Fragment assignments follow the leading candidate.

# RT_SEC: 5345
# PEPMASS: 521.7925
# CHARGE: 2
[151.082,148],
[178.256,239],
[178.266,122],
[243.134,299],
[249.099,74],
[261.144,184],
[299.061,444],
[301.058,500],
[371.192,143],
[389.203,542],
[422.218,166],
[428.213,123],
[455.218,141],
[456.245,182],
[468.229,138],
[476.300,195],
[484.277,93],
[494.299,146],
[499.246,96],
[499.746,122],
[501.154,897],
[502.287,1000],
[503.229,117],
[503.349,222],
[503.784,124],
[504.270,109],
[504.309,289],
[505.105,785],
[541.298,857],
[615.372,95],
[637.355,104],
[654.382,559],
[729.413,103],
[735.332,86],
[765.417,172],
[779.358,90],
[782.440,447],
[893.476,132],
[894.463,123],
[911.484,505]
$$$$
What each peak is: {"243.134": "b2", "261.144": "y2", "371.192": "y3-H2O", "389.203": "y3", "428.213": "b4", "484.277": "y4-H2O", "502.287": "y4", "541.298": "b5", "615.372": "y5", "637.355": "b6-NH3", "654.382": "b6", "729.413": "y6", "765.417": "b7-NH3", "782.440": "b7", "893.476": "b8-H2O", "894.463": "b8-NH3", "911.484": "b8"}
What it could be:
  EIANILQEL | very high
Modifications: none
Error: -0.2 ppm
Share of listed intensity explained: 50%
Source protein: Transcription termination factor 2, mitochondrial (MTERF2, Q49AM1)
Location: 79-87
Organism: Homo sapiens
Precursor neutral mass: 1041.570 Da
Residues the ladder does not order: E1-I2

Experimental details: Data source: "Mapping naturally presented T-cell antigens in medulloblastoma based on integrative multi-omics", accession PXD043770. The sample was sourced from Homo sapiens. Recorded for this sample: material: brain tumor tissue; clinical group: medulloblastoma; extract: HLA class I immunoprecipitation (W6/32). Which protease was used? None; the peptides were measured undigested. Spectra were acquired by CID fragmentation; the instrument was Orbitrap Fusion Lumos.